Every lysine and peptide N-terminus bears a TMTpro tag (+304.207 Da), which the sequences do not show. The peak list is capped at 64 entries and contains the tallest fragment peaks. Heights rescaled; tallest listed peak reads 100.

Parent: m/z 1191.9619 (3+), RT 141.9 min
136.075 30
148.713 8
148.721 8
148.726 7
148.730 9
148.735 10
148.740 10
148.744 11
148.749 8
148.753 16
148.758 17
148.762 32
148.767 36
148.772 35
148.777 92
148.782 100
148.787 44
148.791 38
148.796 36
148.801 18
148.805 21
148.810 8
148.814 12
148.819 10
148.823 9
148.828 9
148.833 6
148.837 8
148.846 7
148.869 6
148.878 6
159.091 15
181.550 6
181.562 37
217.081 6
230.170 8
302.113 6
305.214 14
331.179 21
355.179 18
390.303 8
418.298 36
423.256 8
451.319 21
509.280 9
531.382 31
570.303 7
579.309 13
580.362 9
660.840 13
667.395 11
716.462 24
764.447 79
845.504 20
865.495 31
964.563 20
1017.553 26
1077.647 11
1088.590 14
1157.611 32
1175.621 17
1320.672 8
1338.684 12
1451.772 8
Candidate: ILGQEGDASYLASEISTWDGVIVTPSEK (prob. 99%)
PTMs: only the fixed ones | Error: -3.0 ppm | Bonds covered: 16 of 27 | Protein's organism: Homo sapiens
What each peak is: 451.319 y1, 580.362 y2, 667.395 y3, 764.447 y4, 865.495 y5, 964.563 y6, 1077.647 y7, 418.298 b1, 531.382 b2, 716.462 b4, 845.504 b5, 1017.553 b7, 1088.590 b8, 1175.621 b9, 1338.684 b10, 1451.772 b11, 1157.611 b9-H2O, 1320.672 b10-H2O, 390.303 a1, 136.075 imm. Y, 159.091 imm. W, 305.214 tag ion

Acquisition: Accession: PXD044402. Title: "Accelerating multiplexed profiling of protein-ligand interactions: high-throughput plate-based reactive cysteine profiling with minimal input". Organism: Homo sapiens. HEK293T lysate (10–20 µg) treated with compounds (50 µM, 1 h), DBIA probe labelling, SP3 one-pot digestion (Lys-C/trypsin), TMT 18-plex labelling, streptavidin enrichment of probe-labelled cysteine peptides, fractionation, Orbitrap Eclipse LC-MS/MS. Experimental condition: strain: HEK293T; material: cell lysate; extract: DBIA-labelled cysteine peptides, streptavidin enrichment. Cleavage enzyme: trypsin. Which instrument and fragmentation? Orbitrap Eclipse and HCD.